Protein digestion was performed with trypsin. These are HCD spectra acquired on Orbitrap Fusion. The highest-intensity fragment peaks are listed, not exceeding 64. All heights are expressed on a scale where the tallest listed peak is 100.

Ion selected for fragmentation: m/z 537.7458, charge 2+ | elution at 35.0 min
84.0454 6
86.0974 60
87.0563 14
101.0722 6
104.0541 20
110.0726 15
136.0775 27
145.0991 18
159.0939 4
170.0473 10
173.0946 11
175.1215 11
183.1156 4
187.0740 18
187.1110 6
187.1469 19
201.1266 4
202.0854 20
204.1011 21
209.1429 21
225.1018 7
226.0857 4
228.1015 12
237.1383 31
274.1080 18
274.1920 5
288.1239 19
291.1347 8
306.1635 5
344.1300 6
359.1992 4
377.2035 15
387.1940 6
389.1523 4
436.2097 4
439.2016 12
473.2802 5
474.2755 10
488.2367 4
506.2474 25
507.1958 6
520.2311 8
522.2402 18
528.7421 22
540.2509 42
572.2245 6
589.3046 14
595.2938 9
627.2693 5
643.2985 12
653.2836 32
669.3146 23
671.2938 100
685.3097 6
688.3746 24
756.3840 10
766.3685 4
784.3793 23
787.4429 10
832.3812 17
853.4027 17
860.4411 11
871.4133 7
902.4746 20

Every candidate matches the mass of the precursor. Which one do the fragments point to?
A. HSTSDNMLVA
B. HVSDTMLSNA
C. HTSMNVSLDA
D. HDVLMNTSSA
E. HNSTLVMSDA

Best fit: B

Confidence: 99%
Marked peaks: y2 (204.1011) | y3 (291.1347) | b2 (237.1383) | b4 (439.2016) | b5 (540.2509) | b6 (671.2938) | b7 (784.3793) | b8 (871.4133) | b8++ (436.2097) | y2-NH3 (187.0740) | y3-NH3 (274.1080) | y4-NH3 (387.1940) | b3-H2O (306.1635) | b5-H2O (522.2402) | b6-H2O (653.2836) | b7-H2O (766.3685) | b8-H2O (853.4027) | a2 (209.1429) | a6 (643.2985) | a7 (756.3840) | int(LS-H2O) (183.1156) | int(VS) (187.1110) | int(LS) (201.1266) | int(SN) (202.0854) | immonium L/I (86.0974) | immonium N (87.0563) | immonium M (104.0541) | immonium H (110.0726)